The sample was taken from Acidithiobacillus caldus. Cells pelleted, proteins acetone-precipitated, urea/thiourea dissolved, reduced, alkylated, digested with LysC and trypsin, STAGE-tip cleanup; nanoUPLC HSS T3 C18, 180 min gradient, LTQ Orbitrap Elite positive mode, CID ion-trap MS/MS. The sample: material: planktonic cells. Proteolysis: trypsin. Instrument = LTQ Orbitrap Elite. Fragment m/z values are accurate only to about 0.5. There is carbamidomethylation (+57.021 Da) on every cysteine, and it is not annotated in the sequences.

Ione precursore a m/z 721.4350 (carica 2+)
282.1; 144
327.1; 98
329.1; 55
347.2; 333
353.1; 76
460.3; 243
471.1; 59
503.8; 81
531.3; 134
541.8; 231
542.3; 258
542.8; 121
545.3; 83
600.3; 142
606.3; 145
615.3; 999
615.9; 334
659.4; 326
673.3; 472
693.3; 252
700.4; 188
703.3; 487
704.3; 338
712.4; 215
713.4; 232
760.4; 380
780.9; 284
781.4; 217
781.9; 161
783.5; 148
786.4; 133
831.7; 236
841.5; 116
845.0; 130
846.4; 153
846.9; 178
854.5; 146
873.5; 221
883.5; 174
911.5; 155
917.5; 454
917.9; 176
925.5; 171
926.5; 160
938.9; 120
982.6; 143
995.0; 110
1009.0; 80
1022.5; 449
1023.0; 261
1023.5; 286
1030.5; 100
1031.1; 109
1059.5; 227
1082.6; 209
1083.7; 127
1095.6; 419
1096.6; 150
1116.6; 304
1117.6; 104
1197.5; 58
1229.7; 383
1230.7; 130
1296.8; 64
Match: VILGGELTQAITVK (0.99)
Monoisotopic mass: 1440.8552 Da; Mass error: +0.2 ppm; Matched intensity: 38%; Bonds covered: 9 of 13; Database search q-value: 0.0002; From protein: Large ribosomal subunit protein uL15 (rplO, A0A1E7YQM8); Residues: 111-124; Observed mass: 1440.855 Da; Stretches of unproven order: V1-I2, G5-E6, T12-K14
Marked peaks: {"y3-H2O": 329.1, "y3": 347.2, "y4": 460.3, "y5": 531.3, "y12²⁺": 615.3, "y6": 659.4, "precursor-H2O²⁺": 712.4, "y7": 760.4, "b8": 783.5, "y8": 873.5, "a9": 883.5, "b9": 911.5, "b10": 982.6, "y10": 1059.5, "b11": 1095.6, "b11+i": 1096.6, "y11": 1116.6, "y11+i": 1117.6, "y12": 1229.7, "y12+i": 1230.7}